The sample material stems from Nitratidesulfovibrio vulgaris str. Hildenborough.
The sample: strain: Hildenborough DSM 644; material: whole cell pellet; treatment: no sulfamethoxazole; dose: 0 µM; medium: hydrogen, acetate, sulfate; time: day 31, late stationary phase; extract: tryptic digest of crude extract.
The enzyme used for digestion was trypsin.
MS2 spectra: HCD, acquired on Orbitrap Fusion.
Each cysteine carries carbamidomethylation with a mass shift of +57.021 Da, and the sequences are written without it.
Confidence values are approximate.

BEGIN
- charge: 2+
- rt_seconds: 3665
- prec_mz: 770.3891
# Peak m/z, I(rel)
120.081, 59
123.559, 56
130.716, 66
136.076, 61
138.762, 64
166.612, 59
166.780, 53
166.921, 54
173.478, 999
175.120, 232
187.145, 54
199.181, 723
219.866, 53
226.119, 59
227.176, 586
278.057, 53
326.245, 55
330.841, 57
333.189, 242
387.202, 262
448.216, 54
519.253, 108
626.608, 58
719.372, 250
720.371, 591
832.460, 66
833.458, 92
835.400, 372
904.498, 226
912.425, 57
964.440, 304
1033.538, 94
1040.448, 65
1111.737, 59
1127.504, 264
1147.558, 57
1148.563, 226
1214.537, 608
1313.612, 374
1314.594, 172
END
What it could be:
1. IIVSYEN[Deamidated]GLYPDR, firm
Mods: deamidation on N7
Bonds covered: 8 of 12
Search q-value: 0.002
Organism: Nitratidesulfovibrio vulgaris
Precursor neutral mass: 1538.764 Da
Fragment matches:
| m/z | ion |
|---|---|
| 136.076 | imm(Y) |
| 175.120 | y1 |
| 199.181 | a2 |
| 227.176 | b2 |
| 326.245 | b3 |
| 387.202 | y3 |
| 720.371 | y6 |
| 835.400 | y7 |
| 964.440 | y8 |
| 1127.504 | y9 |
| 1214.537 | y10 |
| 1313.612 | y11 |